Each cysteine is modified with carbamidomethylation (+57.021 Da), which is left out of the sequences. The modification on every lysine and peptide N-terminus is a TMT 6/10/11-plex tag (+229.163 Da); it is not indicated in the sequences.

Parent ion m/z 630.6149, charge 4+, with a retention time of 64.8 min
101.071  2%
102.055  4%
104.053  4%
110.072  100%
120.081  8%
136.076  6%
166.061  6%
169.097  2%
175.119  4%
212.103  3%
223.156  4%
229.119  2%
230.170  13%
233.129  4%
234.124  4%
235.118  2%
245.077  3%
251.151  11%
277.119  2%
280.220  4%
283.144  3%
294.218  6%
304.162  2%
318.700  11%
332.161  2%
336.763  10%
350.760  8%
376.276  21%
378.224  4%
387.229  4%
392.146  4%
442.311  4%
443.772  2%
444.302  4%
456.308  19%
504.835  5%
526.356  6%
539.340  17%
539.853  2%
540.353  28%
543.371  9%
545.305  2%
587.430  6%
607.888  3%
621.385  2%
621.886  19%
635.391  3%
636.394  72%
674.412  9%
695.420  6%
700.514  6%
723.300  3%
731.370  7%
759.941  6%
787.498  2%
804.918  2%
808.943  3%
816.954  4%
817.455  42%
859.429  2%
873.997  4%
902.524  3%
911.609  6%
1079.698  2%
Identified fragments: 102.055 is imm(E) | 110.072 is imm(H) | 120.081 is imm(F) | 136.076 is imm(Y) | 169.097 is internal PA | 212.103 is internal PN | 223.156 is internal LH-CO | 229.119 is internal DL | 230.170 is intact tag | 235.118 is internal HP | 245.077 is internal ED | 251.151 is internal LH | 277.119 is internal FE | 294.218 is b1^2 | 318.700 is y3^2 | 332.161 is internal PAY | 350.760 is b2^2 | 376.276 is y1 | 387.229 is y4^2 | 392.146 is internal FED | 443.772 is y5^2 | 456.308 is b4^2 | 504.835 is b5^2 | 539.340 is y2 | 540.353 is b6^2 | 587.430 is b1 | 621.886 is b7^2 | 636.394 is y3 | 695.420 is b8^2 | 700.514 is b2 | 723.300 is internal PAYFED | 759.941 is b9^2 | 804.918 is y11^2 | 808.943 is b10-NH3^2 | 817.455 is b10^2 | 873.997 is b11^2 | 911.609 is b4 | 1079.698 is b6
Likeliest peptide: KIPNPAYFEDLHPYK, almost certain, 99%
Mods: only the fixed ones; Theoretical neutral mass: 2518.4193 Da; Precursor error: +4.5 ppm; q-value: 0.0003; Protein match: Calnexin (CANX, A0A669E4A1); Organism: Oreochromis niloticus; Neutral mass: 2518.430 Da; Residues whose order the peaks leave open: P3-N4

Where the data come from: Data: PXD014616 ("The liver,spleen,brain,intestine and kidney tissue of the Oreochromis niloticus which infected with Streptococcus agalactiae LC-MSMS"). Taxon: Oreochromis niloticus niloticus. Experimental condition: fraction: 5. Proteins were subjected to digestion with trypsin. Measured on Q Exactive (HCD).